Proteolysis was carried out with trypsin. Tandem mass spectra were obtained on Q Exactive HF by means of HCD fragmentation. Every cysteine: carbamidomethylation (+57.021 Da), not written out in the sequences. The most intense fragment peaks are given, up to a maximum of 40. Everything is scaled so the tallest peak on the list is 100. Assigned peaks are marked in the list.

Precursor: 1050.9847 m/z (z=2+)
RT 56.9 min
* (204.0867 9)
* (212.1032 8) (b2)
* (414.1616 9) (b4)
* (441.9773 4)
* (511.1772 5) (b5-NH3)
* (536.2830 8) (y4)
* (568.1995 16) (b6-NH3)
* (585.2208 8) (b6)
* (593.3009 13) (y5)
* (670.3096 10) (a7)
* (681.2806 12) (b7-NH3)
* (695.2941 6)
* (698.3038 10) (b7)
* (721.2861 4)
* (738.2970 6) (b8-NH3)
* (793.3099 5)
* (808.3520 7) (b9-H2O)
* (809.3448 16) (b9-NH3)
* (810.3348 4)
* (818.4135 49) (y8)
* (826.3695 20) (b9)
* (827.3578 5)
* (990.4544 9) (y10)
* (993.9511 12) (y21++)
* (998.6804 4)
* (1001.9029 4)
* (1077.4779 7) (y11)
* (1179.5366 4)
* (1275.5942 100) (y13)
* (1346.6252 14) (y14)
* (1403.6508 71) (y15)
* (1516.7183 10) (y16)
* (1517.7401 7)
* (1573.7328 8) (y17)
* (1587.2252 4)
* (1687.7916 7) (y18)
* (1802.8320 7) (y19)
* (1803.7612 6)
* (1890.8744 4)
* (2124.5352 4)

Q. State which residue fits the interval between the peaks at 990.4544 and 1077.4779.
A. Spacing 87.0235 -> serine (S), residue mass 87.0320.

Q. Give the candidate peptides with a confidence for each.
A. NPSDNGIGAPTSGDGPAGPYTR
Confidence in the match: near certain
Alternative assignments: none

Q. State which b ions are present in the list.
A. b2, b4, b6, b7 and b9.

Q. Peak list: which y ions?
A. y4, y5, y8, y10, y11, y13, y14, y15, y16, y17, y18, y19 and y21.

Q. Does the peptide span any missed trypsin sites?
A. There are none.